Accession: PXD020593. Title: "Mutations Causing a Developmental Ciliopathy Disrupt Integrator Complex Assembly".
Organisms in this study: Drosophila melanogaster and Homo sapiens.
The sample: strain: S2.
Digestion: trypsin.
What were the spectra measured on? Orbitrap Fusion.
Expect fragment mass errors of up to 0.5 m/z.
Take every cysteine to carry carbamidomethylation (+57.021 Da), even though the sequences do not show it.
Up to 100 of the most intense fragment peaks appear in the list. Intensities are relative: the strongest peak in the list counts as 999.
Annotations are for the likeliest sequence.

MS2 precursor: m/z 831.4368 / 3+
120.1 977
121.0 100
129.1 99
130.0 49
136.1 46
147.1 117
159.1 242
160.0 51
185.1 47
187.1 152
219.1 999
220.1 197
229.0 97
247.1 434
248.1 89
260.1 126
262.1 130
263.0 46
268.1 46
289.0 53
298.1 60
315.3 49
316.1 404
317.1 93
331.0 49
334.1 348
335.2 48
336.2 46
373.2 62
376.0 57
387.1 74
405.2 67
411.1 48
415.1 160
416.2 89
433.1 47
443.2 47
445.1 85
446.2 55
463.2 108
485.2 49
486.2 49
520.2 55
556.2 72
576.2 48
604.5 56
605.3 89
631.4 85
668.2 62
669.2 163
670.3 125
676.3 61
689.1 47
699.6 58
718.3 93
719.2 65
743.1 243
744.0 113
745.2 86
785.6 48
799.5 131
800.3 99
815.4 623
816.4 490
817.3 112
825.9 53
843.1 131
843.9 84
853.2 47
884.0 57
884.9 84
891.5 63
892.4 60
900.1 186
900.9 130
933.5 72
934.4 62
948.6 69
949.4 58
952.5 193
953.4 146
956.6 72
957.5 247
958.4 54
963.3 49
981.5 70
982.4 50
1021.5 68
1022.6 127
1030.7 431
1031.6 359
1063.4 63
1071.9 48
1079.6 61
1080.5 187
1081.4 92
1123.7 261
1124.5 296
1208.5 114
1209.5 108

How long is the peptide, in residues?
The peptide has 22 residues.

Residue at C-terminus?
K (lysine).

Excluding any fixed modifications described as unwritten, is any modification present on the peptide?
No, nothing to report.

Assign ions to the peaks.
147.1 is y1 +K | 260.1 is y2 +L | 373.2 is y3 +L | 187.1 is y3(2+) | 718.3 is y6 +PTF | 815.4 is y7 +P | 952.5 is y8 +H | 576.2 is y10(2+) +AQ | 605.3 is y11(2+) +G | 669.2 is y12(2+) +E | 743.1 is y13(2+) +F | 799.5 is y14(2+) +I | 843.1 is y15(2+) +S | 900.1 is y16(2+) +N | 957.5 is y17(2+) +N | 1030.7 is y18(2+) +F | 1123.7 is y20(2+) +SV | 247.1 is b2 +FV | 334.1 is b3 +S | 433.1 is b4 +V | 129.1 is y1-H2O | 229.0 is b2-H2O | 316.1 is b3-H2O | 415.1 is b4-H2O | 676.3 is b6-H2O | 219.1 is a2 | 1080.5 is y9 or y19(2+) | 120.1 is Imm-F | 953.4 is y8+i

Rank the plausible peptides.
FVSVFNNSIFEGAQHPPTFLLK (99%)

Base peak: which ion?
At m/z 219.1: a2, corresponding to the first 2 residues (FV), charge 1+, minus CO.